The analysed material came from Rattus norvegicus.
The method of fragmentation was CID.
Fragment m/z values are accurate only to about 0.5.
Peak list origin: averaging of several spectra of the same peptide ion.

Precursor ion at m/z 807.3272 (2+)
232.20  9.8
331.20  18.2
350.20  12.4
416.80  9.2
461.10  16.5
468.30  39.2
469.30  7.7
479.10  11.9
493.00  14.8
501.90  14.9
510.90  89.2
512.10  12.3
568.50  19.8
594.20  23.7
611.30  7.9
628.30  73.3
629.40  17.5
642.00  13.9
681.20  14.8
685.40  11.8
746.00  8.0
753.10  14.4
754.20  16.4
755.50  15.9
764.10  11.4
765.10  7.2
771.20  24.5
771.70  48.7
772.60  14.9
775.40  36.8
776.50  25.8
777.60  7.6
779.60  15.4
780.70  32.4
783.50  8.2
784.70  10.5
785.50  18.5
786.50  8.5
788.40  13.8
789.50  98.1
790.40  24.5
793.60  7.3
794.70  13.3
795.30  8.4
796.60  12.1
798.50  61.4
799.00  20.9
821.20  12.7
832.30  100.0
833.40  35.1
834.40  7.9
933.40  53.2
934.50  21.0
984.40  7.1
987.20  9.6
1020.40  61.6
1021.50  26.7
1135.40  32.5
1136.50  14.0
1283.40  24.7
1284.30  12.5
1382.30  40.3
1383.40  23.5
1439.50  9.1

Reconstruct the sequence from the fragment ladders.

From precursor m/z 807.3272 and charge 2+, the neutral mass comes to 1612.640 Da.

y ladder from the C-terminus, baseline water + proton = 19.018:
y2 232.20: +213.18 = a mass that would fit G + R, or N + V
y3 331.20: +99.00 = V
y4 468.30: +137.10 = H
y? 628.30: +160.00 = a mass that would fit C + G
y? 775.40: +147.10 = F
y? 832.30: +56.90 = G
y? 933.40: +101.10 = T
y? 1020.40: +87.00 = S
y? 1135.40: +115.00 = D
The gap from the last y ion to the whole peptide (MH+) is 478.25, which corresponds to an open gap

The b ions, taken from the N-terminus, build up from a proton (1.007):
b? 479.10: +478.09 = an open gap
b? 594.20: +115.10 = D
b? 681.20: +87.00 = S
b? 1283.40: +602.20 = an open gap
b? 1382.30: +98.90 = V
b? 1439.50: +57.20 = G
Subtract the last b ion from the whole peptide (MH+, less water): 156.14 = R

Partial sequence: {478.09}DSTGF{160.00}HVGR.

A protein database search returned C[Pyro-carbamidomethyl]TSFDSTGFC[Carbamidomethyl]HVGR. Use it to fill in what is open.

478.09 = C[Pyro-carbamidomethyl]TSF (calculated 478.152)
160.00 = C[Carbamidomethyl] (calculated 160.031)
The peptide's calculated mass is 1612.640 Da.

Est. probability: 99%
Labelled peaks: 232.20: y2, 331.20: y3, 416.80: y7++, 461.10: b4-H2O, 468.30: y4, 469.30: y4 13C, 479.10: b4, 510.90: y9++, 568.50: y10++, 594.20: b5, 611.30: y5-NH3, 628.30: y5, 629.40: y5 13C, 681.20: b6, 685.40: y12++, 764.10: b7-H2O, 765.10: b7-H2O 13C, 775.40: y6, 798.50: p-H2O++, 821.20: b8-H2O, 832.30: y7, 833.40: y7 13C, 933.40: y8, 934.50: y8 13C, 1020.40: y9, 1021.50: y9 13C, 1135.40: y10, 1136.50: y10 13C, 1283.40: b11, 1284.30: b11 13C, 1382.30: b12, 1383.40: b12 13C, 1439.50: b13